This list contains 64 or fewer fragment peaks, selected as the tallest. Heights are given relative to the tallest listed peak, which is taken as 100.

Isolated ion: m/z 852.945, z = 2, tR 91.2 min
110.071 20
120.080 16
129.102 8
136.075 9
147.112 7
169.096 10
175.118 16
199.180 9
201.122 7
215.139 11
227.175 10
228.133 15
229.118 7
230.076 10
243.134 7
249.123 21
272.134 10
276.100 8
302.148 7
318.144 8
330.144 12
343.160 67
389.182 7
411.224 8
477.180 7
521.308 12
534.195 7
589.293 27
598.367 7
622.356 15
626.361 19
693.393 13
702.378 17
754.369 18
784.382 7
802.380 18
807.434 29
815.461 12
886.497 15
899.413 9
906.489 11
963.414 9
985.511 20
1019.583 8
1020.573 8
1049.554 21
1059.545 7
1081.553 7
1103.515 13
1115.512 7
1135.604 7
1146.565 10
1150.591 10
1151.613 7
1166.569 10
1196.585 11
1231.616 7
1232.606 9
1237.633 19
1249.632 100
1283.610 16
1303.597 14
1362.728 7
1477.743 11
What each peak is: y1 +K (147.112), y4 +FQV (521.308), y5 +T (622.356), y6 +A (693.393), y7 +N (807.434), y8 +V (906.489), y9 +L (1019.583), y11 +N[+0.9840]D (1249.632), y12 +I (1362.728), y13 +D (1477.743), b2 +IN (228.133), b3 +D (343.160), y1-18 (129.102), y11-18 (1231.616), y11-17 (1232.606), b11-18 (1166.569), F immonium (120.080)
First choice: INDIN[+0.9840]DLVNATFQVK
Probability: 0.55
Next best: none

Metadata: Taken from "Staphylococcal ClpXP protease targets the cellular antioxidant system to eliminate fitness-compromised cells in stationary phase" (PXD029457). The sample is from Staphylococcus aureus. Proteins were subjected to digestion with trypsin. The mass spectrometer was Orbitrap Fusion Lumos.